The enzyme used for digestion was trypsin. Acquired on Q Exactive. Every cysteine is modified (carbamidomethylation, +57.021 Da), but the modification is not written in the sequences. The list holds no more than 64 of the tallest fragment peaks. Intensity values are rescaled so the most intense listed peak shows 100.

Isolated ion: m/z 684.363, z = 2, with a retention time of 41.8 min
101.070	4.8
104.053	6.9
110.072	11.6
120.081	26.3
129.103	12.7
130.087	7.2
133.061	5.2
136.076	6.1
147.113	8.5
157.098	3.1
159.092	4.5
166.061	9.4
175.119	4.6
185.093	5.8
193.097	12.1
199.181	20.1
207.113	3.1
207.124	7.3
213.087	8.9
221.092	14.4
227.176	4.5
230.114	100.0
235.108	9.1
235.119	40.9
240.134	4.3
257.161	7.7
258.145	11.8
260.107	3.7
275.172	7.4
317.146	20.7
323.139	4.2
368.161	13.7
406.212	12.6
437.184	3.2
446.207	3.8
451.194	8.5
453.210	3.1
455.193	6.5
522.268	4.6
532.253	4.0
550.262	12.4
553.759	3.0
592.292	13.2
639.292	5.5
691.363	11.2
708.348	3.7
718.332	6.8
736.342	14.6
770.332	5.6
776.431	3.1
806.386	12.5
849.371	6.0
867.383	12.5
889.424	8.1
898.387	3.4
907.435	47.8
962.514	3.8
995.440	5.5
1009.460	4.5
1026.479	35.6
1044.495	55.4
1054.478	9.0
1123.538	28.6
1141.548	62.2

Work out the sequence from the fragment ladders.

Precursor m/z 684.363 at 2+ works out to 1366.711 Da neutral mass.

The y series is read from the C-terminus and starts from water plus a proton (19.018):
y1 147.113: +128.095 = K
y2 275.172: +128.059 = Q
y3 406.212: +131.040 = M
y4 592.292: +186.080 = W
y5 691.363: +99.071 = V
y6 806.386: +115.023 = D
y7 907.435: +101.049 = T
y8 1044.495: +137.060 = H
y9 1141.548: +97.053 = P
Gap between the last y ion and the whole peptide (MH+): 226.17 = perhaps L/I + L/I

In the b series, reading runs from the N-terminus and begins at a proton (1.007):
b2 227.176: +226.169 = perhaps L/I + L/I
b? 776.431: +549.255 = an unresolved gap
b? 962.514: +186.083 = W
From the last b ion to the whole peptide (MH+, less water): 387.19 = an unresolved gap

Partial sequence: [gap 226.169]PHTDVWMQK.

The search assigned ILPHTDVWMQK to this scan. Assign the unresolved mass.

226.169: IL, 226.168 by calculation
Peptide mass: 1366.707 Da (calculated).

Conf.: confident, 99%
Fragment annotation:
* 147.113 = y1
* 275.172 = y2
* 406.212 = y3
* 592.292 = y4
* 691.363 = y5
* 806.386 = y6
* 907.435 = y7
* 1044.495 = y8
* 1141.548 = y9
* 227.176 = b2
* 776.431 = b7
* 962.514 = b8
* 129.103 = y1-H2O
* 130.087 = y1-NH3
* 257.161 = y2-H2O
* 258.145 = y2-NH3
* 889.424 = y7-H2O
* 1026.479 = y8-H2O
* 1123.538 = y9-H2O
* 199.181 = a2
* 207.124 = int. PH-CO
* 235.119 = int. PH
* 260.107 = int. MQ
* 451.194 = int. PHTD
* 453.210 = int. HTDV
* 550.262 = int. PHTDV
* 736.342 = int. PHTDVW
* 101.070 = immonium Q
* 104.053 = immonium M
* 110.072 = immonium H
* 159.092 = immonium W